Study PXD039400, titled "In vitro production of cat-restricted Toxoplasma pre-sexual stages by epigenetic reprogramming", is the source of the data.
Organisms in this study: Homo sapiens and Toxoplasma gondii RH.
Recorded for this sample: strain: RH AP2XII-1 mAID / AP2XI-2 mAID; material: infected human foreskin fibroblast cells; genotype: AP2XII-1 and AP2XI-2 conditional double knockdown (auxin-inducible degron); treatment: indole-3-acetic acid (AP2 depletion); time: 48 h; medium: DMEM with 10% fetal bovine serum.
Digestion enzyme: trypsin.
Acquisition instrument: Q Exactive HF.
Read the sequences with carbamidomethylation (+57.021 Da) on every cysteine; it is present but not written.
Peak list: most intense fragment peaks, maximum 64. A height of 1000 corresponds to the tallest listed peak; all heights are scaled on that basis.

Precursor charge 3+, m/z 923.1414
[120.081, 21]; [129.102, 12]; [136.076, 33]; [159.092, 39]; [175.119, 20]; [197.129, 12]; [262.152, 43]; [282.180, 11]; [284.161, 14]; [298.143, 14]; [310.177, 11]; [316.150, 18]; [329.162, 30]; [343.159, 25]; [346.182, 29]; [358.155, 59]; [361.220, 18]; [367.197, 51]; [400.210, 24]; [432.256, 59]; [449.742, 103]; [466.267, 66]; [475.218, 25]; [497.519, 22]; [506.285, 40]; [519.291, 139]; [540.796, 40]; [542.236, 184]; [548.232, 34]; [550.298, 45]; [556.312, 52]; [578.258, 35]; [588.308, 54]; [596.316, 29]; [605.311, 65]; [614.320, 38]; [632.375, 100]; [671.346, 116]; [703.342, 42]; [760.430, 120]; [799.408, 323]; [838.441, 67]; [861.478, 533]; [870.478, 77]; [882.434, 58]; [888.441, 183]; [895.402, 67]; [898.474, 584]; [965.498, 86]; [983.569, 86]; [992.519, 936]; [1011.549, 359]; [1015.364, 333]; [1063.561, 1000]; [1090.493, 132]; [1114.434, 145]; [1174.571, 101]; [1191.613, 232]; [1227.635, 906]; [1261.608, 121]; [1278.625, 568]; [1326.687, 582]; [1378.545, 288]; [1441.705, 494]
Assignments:
y1 +R: 175.119
y2 +S: 262.152
y3 +V: 361.220
y4 +A: 432.256
y5 +S: 519.291
y6 +L: 632.375
y7 +Q: 760.430
y8 +T: 861.478
y9 +M: 992.519
y10 +A: 1063.561
y11 +Q: 1191.613
y11++: 596.316
y12 +S: 1278.625
y13 +Y: 1441.705
b5: 556.312
b6 +D: 671.346
b7 +Q: 799.408
b7++: 400.210
b8 +V: 898.474
b8++: 449.742
b9 +L: 1011.549
b9++: 506.285
b11 +SE: 1227.635
b11++: 614.320
b12 +V: 1326.687
b16++: 888.441
y11-NH3: 1174.571
y12-NH3: 1261.608
b10-H2O++: 540.796
b11-H2O++: 605.311
a8: 870.478
a9: 983.569
internal-SEV: 316.150
internal-DQV: 343.159
imm Y: 136.076
First choice: RISAQDQVLSEVYSQAMTQLSAVSR (0.99)
Mods: none
Intensity explained: 80%
Bonds covered: 19 of 24
Residues the ladder does not order: R1-Q5, S10-E11